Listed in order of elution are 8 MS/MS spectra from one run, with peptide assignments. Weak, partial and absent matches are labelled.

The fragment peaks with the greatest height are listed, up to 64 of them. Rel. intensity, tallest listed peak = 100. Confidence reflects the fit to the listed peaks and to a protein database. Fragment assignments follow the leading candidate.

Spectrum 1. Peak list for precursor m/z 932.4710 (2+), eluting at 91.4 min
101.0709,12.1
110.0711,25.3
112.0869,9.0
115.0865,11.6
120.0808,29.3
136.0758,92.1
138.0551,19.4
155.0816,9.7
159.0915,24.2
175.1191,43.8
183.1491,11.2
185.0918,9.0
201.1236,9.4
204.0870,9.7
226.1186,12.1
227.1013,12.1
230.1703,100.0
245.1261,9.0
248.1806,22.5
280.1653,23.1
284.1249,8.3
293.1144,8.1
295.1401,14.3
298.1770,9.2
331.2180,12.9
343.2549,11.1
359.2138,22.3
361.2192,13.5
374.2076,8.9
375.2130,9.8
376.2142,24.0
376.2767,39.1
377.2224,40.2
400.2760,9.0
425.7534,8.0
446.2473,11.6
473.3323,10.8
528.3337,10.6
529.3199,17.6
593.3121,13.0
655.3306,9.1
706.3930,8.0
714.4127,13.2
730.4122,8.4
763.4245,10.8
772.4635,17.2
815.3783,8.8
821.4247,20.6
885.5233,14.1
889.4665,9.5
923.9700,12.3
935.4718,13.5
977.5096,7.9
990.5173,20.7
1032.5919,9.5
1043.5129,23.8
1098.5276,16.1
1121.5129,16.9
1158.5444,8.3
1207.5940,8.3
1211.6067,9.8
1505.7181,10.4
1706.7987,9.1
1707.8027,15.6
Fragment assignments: 175.12 y1; 361.22 y3; 1043.51 y8; 1158.54 y9; 1505.72 y12; 359.21 b1; 446.25 b2; 593.31 b3; 706.39 b4; 821.42 b5; 935.47 b6; 1098.53 b7; 1211.61 b8; 245.13 y2-NH3; 331.22 a1; 112.09 imm(R-NH3); 120.08 imm(F); 136.08 imm(Y); 230.17 cleaved tag
Proposed sequence: [TMT6plex]-ESFLN[Deamidated]NYIYEVSR (confidence 0.99)

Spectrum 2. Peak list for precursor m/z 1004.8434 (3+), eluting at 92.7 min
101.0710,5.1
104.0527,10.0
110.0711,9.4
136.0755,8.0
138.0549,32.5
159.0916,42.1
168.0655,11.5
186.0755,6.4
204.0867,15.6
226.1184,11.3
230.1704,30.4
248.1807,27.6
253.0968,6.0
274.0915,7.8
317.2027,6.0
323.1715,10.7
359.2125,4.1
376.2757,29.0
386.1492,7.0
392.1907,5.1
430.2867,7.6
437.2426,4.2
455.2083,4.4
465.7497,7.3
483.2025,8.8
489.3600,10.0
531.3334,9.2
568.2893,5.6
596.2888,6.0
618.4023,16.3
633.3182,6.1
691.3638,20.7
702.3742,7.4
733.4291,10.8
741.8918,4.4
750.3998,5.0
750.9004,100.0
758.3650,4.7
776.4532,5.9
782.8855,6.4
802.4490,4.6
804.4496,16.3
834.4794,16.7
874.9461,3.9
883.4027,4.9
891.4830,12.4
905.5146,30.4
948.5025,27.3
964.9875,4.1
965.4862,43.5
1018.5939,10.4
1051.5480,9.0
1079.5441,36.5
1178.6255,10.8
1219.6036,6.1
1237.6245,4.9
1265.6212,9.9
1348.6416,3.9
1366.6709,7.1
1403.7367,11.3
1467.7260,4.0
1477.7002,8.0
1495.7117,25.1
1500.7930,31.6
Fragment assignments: 376.28 y1; 489.36 y2; 618.40 y3; 733.43 y4; 834.48 y5; 905.51 y6; 1018.59 y7; 1178.63 y8; 1403.74 y10; 702.37 y10^2; 317.20 b1; 430.29 b2; 531.33 b3; 691.36 b4; 804.45 b5; 891.48 b6; 948.50 b7; 1079.54 b8; 1265.62 b9; 1366.67 b10; 1495.71 b11; 1477.70 b11-H2O; 776.45 a5; 1051.55 a8; 1237.62 a9; 1467.73 a11; 226.12 int(PQ); 386.15 int(PQC[Carbamidomethyl]); 101.07 imm(Q); 104.05 imm(M); 159.09 imm(W); 230.17 cleaved tag
Proposed sequence: [TMT6plex]-SITC[Carbamidomethyl]ISGMWTEP[Oxidation]PQC[Carbamidomethyl]IATDELK[TMT6plex] selected as M+1 (confidence 0.85)

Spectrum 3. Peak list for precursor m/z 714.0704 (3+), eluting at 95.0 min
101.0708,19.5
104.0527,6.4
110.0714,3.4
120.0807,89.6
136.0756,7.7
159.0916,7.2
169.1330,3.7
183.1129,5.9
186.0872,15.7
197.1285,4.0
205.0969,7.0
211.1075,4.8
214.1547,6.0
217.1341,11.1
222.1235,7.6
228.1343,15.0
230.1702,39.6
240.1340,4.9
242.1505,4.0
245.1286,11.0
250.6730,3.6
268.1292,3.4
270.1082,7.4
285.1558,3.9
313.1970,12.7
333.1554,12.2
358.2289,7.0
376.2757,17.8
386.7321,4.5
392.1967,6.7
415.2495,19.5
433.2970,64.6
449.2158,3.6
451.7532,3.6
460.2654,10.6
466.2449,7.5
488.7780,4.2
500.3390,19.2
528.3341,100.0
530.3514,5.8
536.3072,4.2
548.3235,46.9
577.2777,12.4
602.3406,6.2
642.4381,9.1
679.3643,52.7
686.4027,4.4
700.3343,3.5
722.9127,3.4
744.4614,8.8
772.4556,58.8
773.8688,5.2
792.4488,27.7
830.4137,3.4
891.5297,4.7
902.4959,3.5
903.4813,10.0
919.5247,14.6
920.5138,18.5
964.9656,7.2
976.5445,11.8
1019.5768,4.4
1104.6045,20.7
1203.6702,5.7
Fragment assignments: 376.28 y1; 433.30 y2; 548.32 y3; 358.23 b1; 415.25 b2; 528.33 b3; 772.46 b5; 919.52 b6; 976.54 b7; 1104.60 b8; 1203.67 b9; 902.50 b6-NH3; 500.34 a3; 744.46 a5; 891.53 a6; 186.09 int(GQ); 205.10 int(FG); 214.15 int(QL-CO); 217.13 int(PF-CO); 228.13 int(QV); 242.15 int(QL); 245.13 int(PF); 285.16 int(GQV); 333.16 int(FGQ); 392.20 int(PFF); 449.22 int(PFFG); 577.28 int(PFFGQ); 101.07 imm(Q); 104.05 imm(M); 120.08 imm(F); 230.17 cleaved tag
Proposed sequence: [TMT6plex]-QGIPFFGQVQLM[Oxidation]DGK[TMT6plex] selected as M+1 (confidence 0.90)

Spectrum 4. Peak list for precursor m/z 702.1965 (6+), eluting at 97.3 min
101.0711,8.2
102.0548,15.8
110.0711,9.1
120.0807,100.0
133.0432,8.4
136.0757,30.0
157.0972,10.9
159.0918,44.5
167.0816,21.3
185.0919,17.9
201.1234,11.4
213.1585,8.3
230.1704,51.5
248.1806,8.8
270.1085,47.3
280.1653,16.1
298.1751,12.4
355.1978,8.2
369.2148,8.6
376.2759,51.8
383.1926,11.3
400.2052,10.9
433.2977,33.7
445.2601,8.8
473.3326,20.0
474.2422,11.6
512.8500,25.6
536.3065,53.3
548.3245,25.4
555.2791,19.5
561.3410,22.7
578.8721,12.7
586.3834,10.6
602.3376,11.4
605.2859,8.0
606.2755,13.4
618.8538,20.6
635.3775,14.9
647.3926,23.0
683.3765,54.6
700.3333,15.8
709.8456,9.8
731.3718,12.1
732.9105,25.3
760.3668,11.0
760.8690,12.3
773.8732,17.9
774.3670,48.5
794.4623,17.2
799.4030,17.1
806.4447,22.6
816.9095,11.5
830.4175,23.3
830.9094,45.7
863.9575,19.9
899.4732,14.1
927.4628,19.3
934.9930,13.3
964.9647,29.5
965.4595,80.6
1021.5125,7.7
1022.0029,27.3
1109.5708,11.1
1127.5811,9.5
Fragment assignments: 376.28 y1; 536.31 y2; 635.38 y3; 561.34 y5^2; 618.85 y6^2; 683.38 y7^2; 732.91 y8^2; 806.44 y9^2; 863.96 y10^2; 899.47 y11^2; 934.99 y12^2; 606.28 b3; 709.85 b10^2; 774.37 b11^2; 830.91 b12^2; 965.46 b15^2; 1022.00 b16^2; 157.10 int(PS-CO); 167.08 int(PS-H2O); 185.09 int(PS); 201.12 int(SL); 270.11 int(PGD); 280.17 int(LPS-H2O); 298.18 int(LPS); 369.21 int(PSLA); 383.19 int(LPGD); 555.28 int(PSLAAD); 602.34 int(EDK[TMT6plex]); 102.05 imm(E); 120.08 imm(F); 133.04 imm(C(cam)); 230.17 cleaved tag
Proposed sequence: [TMT6plex]-SQ[Deamidated]C[Carbamidomethyl]LAEVERDELPGDLPSLAADFVEDK[TMT6plex]EVC[Carbamidomethyl]K[TMT6plex] (confidence 0.60); else [TMT6plex]-SQC[Carbamidomethyl]LAEVERDELPGDLPSLAADFVEDK[TMT6plex]EVC[Carbamidomethyl]K[TMT6plex] selected as M+1 (confidence 0.10)

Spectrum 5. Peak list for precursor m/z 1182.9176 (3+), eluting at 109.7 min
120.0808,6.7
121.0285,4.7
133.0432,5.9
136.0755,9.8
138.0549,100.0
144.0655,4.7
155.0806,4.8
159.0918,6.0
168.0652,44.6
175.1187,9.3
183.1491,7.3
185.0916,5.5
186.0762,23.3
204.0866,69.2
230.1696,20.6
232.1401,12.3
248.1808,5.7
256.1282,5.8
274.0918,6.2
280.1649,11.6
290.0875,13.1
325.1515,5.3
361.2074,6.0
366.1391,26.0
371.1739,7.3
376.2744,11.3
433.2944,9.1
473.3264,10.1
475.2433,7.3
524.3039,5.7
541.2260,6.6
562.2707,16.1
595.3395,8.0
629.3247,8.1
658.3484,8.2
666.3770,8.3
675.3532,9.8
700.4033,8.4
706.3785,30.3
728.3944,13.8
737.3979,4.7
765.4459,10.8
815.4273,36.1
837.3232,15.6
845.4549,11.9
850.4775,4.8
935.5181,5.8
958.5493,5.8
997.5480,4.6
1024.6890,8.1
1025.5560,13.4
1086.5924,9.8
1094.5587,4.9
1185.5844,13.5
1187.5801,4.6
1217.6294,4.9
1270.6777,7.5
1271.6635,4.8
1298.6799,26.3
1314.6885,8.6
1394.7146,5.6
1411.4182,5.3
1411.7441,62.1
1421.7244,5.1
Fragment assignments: 175.12 y1; 232.14 y2; 475.24 y4; 562.27 y5; 675.35 y6; 845.45 y8; 958.55 y9; 1086.59 y11; 1217.63 y12; 1314.69 y13; 1411.74 y14; 706.38 y14^2; 361.21 b1; 629.32 b4; 728.39 b5; 815.43 b6; 1025.56 b8; 1185.58 b9; 1298.68 b10; 1394.71 y14-NH3; 1270.68 a10; 256.13 int(PGT); 371.17 int(PIC[Carbamidomethyl]); 133.04 imm(C(cam)); 136.08 imm(Y); 159.09 imm(W); 230.17 cleaved tag
Proposed sequence: [TMT6plex]-MGPNVSPIC[Carbamidomethyl]LPGTSSEYDPPMGALGLISGWGR selected as M+1 (confidence 0.99)

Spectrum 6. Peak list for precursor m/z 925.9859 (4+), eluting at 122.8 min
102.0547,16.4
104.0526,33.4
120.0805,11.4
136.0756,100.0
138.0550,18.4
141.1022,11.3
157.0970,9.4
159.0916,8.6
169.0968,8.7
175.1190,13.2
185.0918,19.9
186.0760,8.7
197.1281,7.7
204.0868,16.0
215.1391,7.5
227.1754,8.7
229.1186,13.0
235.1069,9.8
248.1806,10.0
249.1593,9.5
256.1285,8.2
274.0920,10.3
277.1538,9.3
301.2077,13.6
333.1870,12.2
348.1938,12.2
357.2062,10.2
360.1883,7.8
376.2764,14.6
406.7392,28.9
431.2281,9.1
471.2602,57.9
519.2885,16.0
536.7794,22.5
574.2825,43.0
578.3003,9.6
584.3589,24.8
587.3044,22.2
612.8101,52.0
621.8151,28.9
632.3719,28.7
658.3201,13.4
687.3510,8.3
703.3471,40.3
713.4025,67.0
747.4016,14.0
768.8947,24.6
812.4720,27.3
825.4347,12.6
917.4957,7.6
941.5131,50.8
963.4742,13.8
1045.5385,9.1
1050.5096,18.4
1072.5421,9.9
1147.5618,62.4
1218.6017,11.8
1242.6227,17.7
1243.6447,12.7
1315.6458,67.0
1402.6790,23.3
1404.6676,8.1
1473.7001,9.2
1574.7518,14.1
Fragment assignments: 175.12 y1; 333.19 y3; 519.29 y5; 632.37 y6; 747.40 y7; 963.47 y9; 1050.51 y10; 1147.56 y11; 574.28 y11^2; 1218.60 y12; 301.21 b1; 584.36 b4; 713.40 b5; 812.47 b6; 941.51 b7; 1242.62 b10-H2O; 141.10 int(AP-CO); 157.10 int(PS-CO); 169.10 int(AP); 185.09 int(PS); 197.13 int(LT-H2O); 215.14 int(LT); 227.18 int(LL); 229.12 int(VE); 235.11 int(AY); 249.16 int(YL-CO); 256.13 int(APS); 277.15 int(YL); 348.19 int(LAY); 102.05 imm(E); 104.05 imm(M); 136.08 imm(Y)
Proposed sequence: [TMT6plex]-APSVEVEMTSYLLLAYLTASP[Oxidation]APSSEDLSVASR selected as M+1 (confidence 0.60); else [TMT6plex]-APSVEVEM[Oxidation]TSYLLLAYLTASPAPSSEDLSVASR selected as M+1 (confidence 0.30)

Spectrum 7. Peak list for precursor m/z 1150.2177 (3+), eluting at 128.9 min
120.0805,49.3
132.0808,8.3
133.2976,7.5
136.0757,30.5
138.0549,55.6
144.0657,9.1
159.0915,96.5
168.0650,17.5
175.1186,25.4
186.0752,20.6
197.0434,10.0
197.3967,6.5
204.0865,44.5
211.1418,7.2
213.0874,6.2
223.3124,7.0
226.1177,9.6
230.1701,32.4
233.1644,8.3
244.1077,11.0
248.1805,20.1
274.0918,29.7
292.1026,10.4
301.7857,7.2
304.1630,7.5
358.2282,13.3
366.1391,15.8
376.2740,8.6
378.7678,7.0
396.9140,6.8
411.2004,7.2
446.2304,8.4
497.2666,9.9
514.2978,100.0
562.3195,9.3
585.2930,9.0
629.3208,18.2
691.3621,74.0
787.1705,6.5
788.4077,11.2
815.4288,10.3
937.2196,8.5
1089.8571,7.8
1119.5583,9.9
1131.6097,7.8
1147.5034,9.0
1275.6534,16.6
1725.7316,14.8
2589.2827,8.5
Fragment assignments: 175.12 y1; 304.16 y2; 514.30 y4; 629.32 y5; 815.43 y7; 358.23 b1; 562.32 b3; 691.36 b4; 788.41 b5; 1119.56 b8; 1275.65 b10; 497.27 y4-NH3; 211.14 int(PL); 213.09 int(DP); 244.11 int(GW); 120.08 imm(F); 136.08 imm(Y); 159.09 imm(W); 230.17 cleaved tag
Proposed sequence: [TMT6plex]-QGFEPPSFVGWFLGWDDSYWSVDPLER selected as M+3 (confidence 0.90)

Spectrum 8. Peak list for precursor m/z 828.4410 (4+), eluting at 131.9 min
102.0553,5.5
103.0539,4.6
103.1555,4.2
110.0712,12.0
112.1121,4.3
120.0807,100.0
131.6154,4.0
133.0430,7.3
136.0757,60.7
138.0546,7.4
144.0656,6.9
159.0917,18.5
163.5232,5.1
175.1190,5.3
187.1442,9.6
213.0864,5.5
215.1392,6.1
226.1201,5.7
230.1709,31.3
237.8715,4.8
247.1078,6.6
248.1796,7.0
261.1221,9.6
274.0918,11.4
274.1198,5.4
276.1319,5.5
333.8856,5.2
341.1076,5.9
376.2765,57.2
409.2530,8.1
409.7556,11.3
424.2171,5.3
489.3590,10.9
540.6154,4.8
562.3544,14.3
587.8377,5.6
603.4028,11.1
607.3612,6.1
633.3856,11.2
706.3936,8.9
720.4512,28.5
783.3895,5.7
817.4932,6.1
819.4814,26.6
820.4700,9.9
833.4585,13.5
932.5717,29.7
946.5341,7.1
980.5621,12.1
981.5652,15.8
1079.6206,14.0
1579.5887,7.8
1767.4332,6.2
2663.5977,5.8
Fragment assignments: 376.28 y1; 489.36 y2; 603.40 y3; 833.46 y5; 946.53 y6; 706.39 b4; 819.48 b5; 932.57 b6; 1079.62 b7; 274.12 int(SW); 102.06 imm(E); 120.08 imm(F); 136.08 imm(Y); 159.09 imm(W); 230.17 cleaved tag
Proposed sequence: [TMT6plex]-LEFSLLFLVFDENESWYIDDNIK[TMT6plex] selected as M+3 (confidence 0.85)

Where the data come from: The sample derives from Canis lupus. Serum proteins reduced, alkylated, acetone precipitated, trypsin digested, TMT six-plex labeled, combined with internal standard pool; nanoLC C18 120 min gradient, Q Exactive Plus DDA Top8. Conditions of this sample: material: serum. Enzymatic digestion was performed using trypsin.